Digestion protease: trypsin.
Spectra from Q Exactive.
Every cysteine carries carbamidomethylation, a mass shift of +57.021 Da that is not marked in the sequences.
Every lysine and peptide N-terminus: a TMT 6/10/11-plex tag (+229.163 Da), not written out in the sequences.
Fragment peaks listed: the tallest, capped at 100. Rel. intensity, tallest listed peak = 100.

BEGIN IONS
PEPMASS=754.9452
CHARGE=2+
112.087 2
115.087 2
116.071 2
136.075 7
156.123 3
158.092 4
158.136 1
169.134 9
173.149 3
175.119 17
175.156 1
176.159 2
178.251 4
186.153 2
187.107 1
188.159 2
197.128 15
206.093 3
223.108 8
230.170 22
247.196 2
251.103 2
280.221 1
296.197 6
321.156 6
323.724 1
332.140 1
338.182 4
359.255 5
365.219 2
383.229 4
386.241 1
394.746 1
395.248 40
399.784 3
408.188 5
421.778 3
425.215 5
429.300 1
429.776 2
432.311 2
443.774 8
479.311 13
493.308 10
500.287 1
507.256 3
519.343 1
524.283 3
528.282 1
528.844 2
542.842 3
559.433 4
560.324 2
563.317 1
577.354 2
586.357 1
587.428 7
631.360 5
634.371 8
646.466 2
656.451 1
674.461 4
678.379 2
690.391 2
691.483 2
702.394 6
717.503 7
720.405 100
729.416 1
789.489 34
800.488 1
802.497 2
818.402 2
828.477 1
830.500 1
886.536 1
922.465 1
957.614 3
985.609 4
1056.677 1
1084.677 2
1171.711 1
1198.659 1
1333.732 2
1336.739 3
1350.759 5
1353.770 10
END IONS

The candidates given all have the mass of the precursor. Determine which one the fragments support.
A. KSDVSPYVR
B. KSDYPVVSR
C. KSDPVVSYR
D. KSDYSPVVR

Choice C (KSDPVVSYR). b and y ions matched: 6 for A, 6 for B, 17 for C and 6 for D.

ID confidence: very high
Peak assignments: 175.119 [y1] | 338.182 [y2] | 425.215 [y3] | 524.283 [y4] | 720.405 [y6] | 922.465 [y8] | 587.428 [b1] | 674.461 [b2] | 789.489 [b3] | 886.536 [b4] | 443.774 [b4(2+)] | 985.609 [b5] | 493.308 [b5(2+)] | 1084.677 [b6] | 542.842 [b6(2+)] | 1171.711 [b7] | 586.357 [b7(2+)] | 158.092 [y1-17] | 321.156 [y2-17] | 408.188 [y3-17] | 507.256 [y4-17] | 702.394 [y6-18] | 818.402 [y7-17] | 656.451 [b2-18] | 577.354 [b7-18(2+)] | 559.433 [a1] | 646.466 [a2] | 957.614 [a5] | 1056.677 [a6] | 169.134 [internal PV-28] | 187.107 [internal VS] | 197.128 [internal PV] | 223.108 [internal SY-28] | 251.103 [internal SY] | 296.197 [internal PVV] | 383.229 [internal PVVS] | 112.087 [immonium R-17] | 136.075 [immonium Y] | 230.170 [cleaved tag]